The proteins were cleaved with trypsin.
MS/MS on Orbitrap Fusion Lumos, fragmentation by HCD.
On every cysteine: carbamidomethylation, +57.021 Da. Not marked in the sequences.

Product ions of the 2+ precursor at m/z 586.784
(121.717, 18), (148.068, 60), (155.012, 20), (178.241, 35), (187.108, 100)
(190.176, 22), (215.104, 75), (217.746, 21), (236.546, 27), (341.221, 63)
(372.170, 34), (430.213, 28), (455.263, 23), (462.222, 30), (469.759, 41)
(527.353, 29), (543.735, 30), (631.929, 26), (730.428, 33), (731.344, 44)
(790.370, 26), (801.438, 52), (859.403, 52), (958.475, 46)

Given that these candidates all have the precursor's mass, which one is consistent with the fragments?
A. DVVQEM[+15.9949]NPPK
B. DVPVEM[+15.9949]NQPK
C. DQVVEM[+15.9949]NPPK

Select A (DVVQEM[+15.9949]NPPK).

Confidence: 99%
Fragment ions: 341.221 (y3), 455.263 (y4), 731.344 (y6), 859.403 (y7), 958.475 (y8), 215.104 (b2), 187.108 (a2)